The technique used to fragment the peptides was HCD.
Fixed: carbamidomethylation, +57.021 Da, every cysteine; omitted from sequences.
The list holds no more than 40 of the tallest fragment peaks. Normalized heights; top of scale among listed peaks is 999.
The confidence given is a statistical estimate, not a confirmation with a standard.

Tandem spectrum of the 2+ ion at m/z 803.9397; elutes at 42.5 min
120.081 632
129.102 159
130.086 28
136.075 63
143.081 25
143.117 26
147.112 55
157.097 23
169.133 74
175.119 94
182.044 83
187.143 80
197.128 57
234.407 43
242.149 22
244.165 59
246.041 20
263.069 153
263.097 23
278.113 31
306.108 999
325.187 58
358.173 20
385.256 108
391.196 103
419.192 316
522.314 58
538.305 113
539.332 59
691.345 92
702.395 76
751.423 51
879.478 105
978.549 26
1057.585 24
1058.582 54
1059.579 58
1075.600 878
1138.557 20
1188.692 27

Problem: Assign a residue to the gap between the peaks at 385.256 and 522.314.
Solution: Peak-to-peak difference 137.058; matches histidine (H), residue mass 137.059.

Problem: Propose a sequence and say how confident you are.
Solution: [Carbamyl]-DFLIPVQTQHPIR
Assignment confidence: 99%

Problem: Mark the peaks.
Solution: y(1) 175.119; y(3) 385.256; y(4) 522.314; y(6) 751.423; y(7) 879.478; y(8) 978.549; y(9) 1075.600; y(9)(2+) 538.305; y(10) 1188.692; b(2) 306.108; b(3) 419.192; y(9)-H2O 1057.585; y(9)-NH3 1058.582; a(2) 278.113; a(3) 391.196; int PV-CO 169.133; int PV 197.128; int PVQ 325.187; int QTQ 358.173; Imm-F 120.081; y(9)-NH3+i 1059.579

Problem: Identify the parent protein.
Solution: Glucose-6-phosphate isomerase (GPI, P06744), residues 405 to 417.

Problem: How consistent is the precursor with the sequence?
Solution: By calculation the m/z is 803.9386, which means an error of +1.3 ppm.